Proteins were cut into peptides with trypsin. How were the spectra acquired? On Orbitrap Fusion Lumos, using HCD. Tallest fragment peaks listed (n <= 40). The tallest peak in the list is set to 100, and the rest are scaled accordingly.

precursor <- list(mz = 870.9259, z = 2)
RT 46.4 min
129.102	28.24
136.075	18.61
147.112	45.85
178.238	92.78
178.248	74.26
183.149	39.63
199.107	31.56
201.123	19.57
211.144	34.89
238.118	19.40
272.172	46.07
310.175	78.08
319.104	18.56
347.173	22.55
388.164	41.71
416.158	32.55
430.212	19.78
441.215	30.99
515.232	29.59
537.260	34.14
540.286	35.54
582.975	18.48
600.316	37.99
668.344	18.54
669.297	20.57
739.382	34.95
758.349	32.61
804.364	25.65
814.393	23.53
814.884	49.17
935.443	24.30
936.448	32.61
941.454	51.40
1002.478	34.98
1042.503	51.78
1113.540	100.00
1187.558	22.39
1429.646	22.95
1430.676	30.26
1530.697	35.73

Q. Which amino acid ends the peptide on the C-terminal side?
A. K = lysine.

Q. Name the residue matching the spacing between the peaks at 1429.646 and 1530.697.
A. They sit 101.051 apart, and that matches threonine (T) (residue mass 101.048).

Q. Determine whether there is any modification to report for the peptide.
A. Yes, record carbamidomethylation on C5.

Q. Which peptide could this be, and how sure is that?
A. LPTGC[Carbamidomethyl]VATAMAQVMYK (99%)

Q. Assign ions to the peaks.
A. 129.102 is y1-18, 136.075 is Imm-Y, 147.112 is y1, 183.149 is a2, 199.107 is internal-PT, 211.144 is b2, 310.175 is y2, 319.104 is internal-TGC[Carbamidomethyl], 388.164 is internal-GC[Carbamidomethyl]VA, 416.158 is internal-PTGC[Carbamidomethyl], 430.212 is internal-MAQV, 441.215 is y3, 540.286 is y4, 668.344 is y5, 739.382 is y6, 814.393 is y15^2, 941.454 is y8, 1002.478 is b10, 1042.503 is y9, 1113.540 is y10, 1429.646 is y13, 1530.697 is y14

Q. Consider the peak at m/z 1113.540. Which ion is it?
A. That peak, m/z 1113.540, is y10: the last 10 residues (ATAMAQVMYK), charge 1+.

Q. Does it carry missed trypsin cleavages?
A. None present.